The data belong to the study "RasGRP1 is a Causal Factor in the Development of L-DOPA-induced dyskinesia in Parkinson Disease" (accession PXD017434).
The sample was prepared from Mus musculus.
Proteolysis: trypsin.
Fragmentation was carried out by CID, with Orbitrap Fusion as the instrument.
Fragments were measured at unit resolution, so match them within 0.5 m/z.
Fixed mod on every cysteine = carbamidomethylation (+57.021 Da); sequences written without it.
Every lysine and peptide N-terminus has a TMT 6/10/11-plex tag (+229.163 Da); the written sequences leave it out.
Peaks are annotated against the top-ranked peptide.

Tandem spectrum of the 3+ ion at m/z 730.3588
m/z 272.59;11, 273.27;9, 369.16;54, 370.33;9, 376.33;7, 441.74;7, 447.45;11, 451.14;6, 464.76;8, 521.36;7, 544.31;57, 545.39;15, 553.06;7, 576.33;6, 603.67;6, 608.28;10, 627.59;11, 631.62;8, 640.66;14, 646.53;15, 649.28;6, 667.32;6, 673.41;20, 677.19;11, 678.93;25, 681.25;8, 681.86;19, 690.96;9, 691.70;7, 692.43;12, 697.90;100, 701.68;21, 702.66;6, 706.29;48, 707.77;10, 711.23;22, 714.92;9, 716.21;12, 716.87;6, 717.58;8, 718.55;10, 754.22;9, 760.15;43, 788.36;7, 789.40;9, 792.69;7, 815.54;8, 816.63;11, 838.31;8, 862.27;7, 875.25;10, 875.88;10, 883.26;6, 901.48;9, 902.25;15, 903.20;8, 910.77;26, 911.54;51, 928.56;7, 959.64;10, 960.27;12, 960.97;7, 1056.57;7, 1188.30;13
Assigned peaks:
369.16	y3+
838.31	y8+
928.56	b7+
1056.57	b8+
789.40	b13++
875.88	b15++
959.64	b17++
678.93	y13-H2O++
627.59	b11-H3PO4++
667.32	b11-H2O++
862.27	b16-H3PO4++
910.77	b17-H3PO4++ or b16++
697.90	parent-H3PO4+++
370.33	y3+ isotope
Candidate: MAQALALQAGS(ph)PEDGAPPR (good, 90%)
Formula: C87[13C]4H151N25[15N]O32PS
Theoretical neutral mass: 2188.0551 Da
Precursor error: -0.2 ppm
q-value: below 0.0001
Measured neutral mass: 2188.055 Da
Stretches of unproven order: M1-L7, A9-S11, P12-E13, D14-G15, P18-R19